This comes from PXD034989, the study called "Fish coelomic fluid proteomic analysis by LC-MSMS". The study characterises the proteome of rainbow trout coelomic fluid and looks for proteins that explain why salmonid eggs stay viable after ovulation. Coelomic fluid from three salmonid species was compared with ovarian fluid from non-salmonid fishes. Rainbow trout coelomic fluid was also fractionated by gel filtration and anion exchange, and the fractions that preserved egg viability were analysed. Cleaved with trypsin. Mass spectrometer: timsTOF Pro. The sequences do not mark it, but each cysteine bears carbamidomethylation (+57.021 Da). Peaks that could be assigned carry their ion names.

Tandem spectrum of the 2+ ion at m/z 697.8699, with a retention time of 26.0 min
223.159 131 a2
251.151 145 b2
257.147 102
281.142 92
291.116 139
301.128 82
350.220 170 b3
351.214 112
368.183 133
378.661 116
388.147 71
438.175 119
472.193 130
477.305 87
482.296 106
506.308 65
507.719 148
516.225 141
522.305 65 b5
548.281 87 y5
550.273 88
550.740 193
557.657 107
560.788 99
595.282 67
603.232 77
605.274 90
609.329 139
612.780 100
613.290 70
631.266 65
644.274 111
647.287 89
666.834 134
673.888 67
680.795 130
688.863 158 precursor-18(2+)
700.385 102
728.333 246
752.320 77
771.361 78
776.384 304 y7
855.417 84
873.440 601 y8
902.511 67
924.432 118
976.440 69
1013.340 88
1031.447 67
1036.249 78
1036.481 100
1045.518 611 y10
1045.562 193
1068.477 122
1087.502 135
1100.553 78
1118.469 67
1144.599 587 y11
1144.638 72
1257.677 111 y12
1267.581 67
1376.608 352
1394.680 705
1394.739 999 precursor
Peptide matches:
- HLVTAPLDSSQAR (99%)
Theoretical neutral mass: 1393.7314 Da
Error: -4.4 ppm
Cleavages seen: 6 of 12
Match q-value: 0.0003
Observed mass: 1393.725 Da
Residues whose order the peaks leave open: T4-A5, L7-D8, S9-R13